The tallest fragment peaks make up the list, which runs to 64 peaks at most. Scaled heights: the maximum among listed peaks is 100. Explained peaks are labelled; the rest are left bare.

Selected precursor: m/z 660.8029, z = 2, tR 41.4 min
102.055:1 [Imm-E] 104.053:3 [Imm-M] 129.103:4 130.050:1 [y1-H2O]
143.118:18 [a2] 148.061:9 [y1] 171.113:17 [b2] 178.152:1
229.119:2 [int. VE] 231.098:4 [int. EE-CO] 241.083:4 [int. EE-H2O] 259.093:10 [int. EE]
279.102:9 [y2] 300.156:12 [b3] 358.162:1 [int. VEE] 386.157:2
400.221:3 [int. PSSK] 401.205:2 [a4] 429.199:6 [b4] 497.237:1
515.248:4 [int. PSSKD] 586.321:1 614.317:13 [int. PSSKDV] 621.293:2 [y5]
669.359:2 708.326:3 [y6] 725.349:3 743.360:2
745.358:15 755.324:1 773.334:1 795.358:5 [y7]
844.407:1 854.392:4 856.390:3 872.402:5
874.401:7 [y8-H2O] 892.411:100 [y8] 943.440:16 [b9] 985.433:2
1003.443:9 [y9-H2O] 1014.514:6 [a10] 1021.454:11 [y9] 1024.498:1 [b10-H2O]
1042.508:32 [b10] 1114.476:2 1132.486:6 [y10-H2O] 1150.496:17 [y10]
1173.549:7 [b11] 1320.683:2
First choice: AVEEPSSKDVME
Assignment confidence: 99%
Explained intensity: 87%
Backbone bonds with an ion: 9 of 11
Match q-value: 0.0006
From protein: Chromogranin-A (CHGA, P10645)
Protein positions: 120-131
Taxon: Homo sapiens
Residues whose order the peaks leave open: A1-V2, K8-D9

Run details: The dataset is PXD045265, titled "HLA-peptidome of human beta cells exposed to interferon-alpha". The biological source of the sample is Homo sapiens. Recorded for this sample: strain: ECN90 beta-cell line; material: pancreatic beta cells; treatment: interferon-alpha; fraction: odd HPLC fractions pool. Protease: none. The instrument in this experiment was Q Exactive HF.